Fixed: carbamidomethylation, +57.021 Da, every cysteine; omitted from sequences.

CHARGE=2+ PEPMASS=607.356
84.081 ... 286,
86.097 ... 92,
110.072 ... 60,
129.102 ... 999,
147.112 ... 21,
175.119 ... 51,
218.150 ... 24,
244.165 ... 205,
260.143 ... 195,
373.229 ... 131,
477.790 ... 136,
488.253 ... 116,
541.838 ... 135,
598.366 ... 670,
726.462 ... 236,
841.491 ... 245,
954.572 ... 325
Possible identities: {"MKLDKPAAIAR": 0.99}
Intensity explained: 67% | Backbone bonds with an ion: 6 of 10 | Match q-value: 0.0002 | Protein match: Uncharacterized protein (PP_4562, Q88EA4) | Protein's organism: Pseudomonas putida | Observed mass: 1212.697 Da
Assigned peaks:
84.081 ... 286 [K-NH3 immonium],
86.097 ... 92 [L/I immonium],
110.072 ... 60 [?],
129.102 ... 999 [?],
147.112 ... 21 [?],
175.119 ... 51 [y1],
218.150 ... 24 [?],
244.165 ... 205 [?],
260.143 ... 195 [b2],
373.229 ... 131 [b3],
477.790 ... 136 [y9++],
488.253 ... 116 [b4],
541.838 ... 135 [y10++],
598.366 ... 670 [y6],
726.462 ... 236 [y7],
841.491 ... 245 [y8],
954.572 ... 325 [y9]

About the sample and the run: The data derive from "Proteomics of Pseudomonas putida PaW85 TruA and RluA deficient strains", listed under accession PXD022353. Sample source (organism): Pseudomonas putida KT2440. Experimental condition: strain: PaW85 (KT2440 isogenic); material: whole cells; genotype: rluA deletion; medium: M9 glucose + casamino acids; time: mid-log phase. Peptides were produced with trypsin as the protease. Note that the instrument was LTQ Orbitrap XL.